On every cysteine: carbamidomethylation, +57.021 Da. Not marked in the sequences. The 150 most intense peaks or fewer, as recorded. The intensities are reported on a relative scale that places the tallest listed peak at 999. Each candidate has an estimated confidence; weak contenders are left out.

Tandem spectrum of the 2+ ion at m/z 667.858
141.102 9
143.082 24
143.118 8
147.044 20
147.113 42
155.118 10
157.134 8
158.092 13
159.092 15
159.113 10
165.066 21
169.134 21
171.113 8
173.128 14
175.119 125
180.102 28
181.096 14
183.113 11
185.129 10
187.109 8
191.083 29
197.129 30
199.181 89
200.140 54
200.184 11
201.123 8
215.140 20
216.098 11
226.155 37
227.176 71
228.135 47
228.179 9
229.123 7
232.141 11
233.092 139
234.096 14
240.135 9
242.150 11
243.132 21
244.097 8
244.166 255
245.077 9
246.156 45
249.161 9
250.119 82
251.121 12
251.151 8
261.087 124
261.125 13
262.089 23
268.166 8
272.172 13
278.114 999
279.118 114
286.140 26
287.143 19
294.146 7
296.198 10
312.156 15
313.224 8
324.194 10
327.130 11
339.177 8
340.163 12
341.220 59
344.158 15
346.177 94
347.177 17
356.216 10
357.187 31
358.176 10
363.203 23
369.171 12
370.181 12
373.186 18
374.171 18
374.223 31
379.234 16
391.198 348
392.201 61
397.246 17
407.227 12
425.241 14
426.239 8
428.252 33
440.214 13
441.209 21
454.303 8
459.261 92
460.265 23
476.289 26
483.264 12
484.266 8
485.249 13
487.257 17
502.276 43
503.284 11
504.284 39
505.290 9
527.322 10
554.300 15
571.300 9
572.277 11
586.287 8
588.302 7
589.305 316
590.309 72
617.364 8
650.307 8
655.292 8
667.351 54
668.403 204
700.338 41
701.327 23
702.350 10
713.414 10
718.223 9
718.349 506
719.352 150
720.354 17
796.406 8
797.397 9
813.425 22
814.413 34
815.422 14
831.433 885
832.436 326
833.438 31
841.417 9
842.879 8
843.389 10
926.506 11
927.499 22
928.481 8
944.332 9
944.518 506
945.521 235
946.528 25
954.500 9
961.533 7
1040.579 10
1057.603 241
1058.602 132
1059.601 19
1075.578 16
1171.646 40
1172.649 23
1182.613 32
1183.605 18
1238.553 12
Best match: YNLLLESQQAR
Estimated probability: 0.99
Other candidates: none in contention
Monoisotopic mass: 1333.6990 Da | Precursor neutral mass: 1333.701 Da
Peaks accounted for: y1-NH3 at 158.09, y1 at 175.12, LL-CO internal at 199.18, NL-CO internal at 200.14, LL-CO internal M+1 at 200.18, LE-CO internal at 215.14, SQ internal at 216.10, LL internal at 227.18, NL internal at 228.14, LL internal M+1 at 228.18, LE internal at 243.13, y2 at 246.16, a2 at 250.12, a2 M+1 at 251.12, b2-NH3 at 261.09, b2-NH3 M+1 at 262.09, b2 at 278.11, b2 M+1 at 279.12, NLL internal at 341.22, SQQ internal at 344.16, LLE internal at 356.22, y3-NH3 at 357.19, a3 at 363.20, b3-H2O at 373.19, b3-NH3 at 374.17, b3 at 391.20, b3 M+1 at 392.20, NLLL internal at 454.30, a4 at 476.29, y4-H2O at 484.27, y4-NH3 at 485.25, b4-NH3 at 487.26, y4 at 502.28, y4 M+1 at 503.28, b4 at 504.28, b4 M+1 at 505.29, y5-H2O at 571.30, y5-NH3 at 572.28, y5 at 589.31, y5 M+1 at 590.31, b5 at 617.36, y6-H2O at 700.34, y6-NH3 at 701.33, y6 at 718.35, y6 M+1 at 719.35, y6 M+2 at 720.35, y7-H2O at 813.43, y7-NH3 at 814.41, y7-NH3 M+1 at 815.42, y7 at 831.43, y7 M+1 at 832.44, y7 M+2 at 833.44, y8-H2O at 926.51, y8-NH3 at 927.50, y8 at 944.52, y8 M+1 at 945.52, y8 M+2 at 946.53, y9-NH3 at 1040.58, y9 at 1057.60, y9 M+1 at 1058.60, y9 M+2 at 1059.60, y10 at 1171.65, y10 M+1 at 1172.65

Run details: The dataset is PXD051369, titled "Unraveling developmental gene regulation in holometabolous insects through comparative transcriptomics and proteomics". The sample under study is from Bombyx mori. Conditions of this sample: material: whole animal; time: egg, freshly laid (white); stage: egg. Proteins were cut into peptides with trypsin. Spectra from Orbitrap Exploris 480, fragmentation method HCD.